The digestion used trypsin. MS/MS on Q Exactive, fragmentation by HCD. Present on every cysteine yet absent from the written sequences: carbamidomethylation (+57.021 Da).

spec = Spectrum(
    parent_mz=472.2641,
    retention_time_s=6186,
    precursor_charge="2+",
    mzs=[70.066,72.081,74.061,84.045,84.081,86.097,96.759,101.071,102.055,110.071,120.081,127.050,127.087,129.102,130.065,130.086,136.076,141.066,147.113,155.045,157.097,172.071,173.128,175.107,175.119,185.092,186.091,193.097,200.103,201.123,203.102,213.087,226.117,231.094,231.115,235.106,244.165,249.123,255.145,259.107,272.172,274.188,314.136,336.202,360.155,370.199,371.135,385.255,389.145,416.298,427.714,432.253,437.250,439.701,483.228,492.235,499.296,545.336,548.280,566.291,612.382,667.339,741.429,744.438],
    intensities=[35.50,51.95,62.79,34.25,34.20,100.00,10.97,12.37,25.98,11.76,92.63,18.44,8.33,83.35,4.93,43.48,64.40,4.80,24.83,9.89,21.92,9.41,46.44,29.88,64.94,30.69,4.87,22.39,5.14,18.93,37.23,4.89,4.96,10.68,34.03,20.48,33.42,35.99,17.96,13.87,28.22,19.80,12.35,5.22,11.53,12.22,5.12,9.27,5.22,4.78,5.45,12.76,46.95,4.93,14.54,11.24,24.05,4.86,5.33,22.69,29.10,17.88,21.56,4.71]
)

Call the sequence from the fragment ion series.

For precursor m/z 472.2641 and charge 2+: neutral mass 942.514 Da.

y-ion ladder, read starting at the C-terminus, from H2O plus a proton (19.018):
y1 175.119: +156.101 = R
y2 272.172: +97.053 = P
y3 385.255: +113.083 = L/I
y4 499.296: +114.041 = N
y5 612.382: +113.086 = L/I
y6 741.429: +129.047 = E
Step from the last y ion to MH+: 202.09 = perhaps A + M, or T + T (order unknown)

Putting the steps together: [gap 202.09]ELNLPR. This is not a full sequence. L is written for L/I.

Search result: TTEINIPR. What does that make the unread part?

TT accounts for the 202.09 gap (calc. 202.095).
Whole peptide: calculated 942.513 Da, measured 942.514.

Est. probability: 99%
Peak annotations: 70.066 = imm P; 74.061 = a1; 84.045 = imm E-H2O; 86.097 = imm L/I; 102.055 = imm E; 175.107 = a2; 175.119 = y1; 185.092 = b2-H2O; 203.102 = b2; 255.145 = y2-NH3; 272.172 = y2; 314.136 = b3-H2O; 385.255 = y3; 499.296 = y4; 612.382 = y5; 741.429 = y6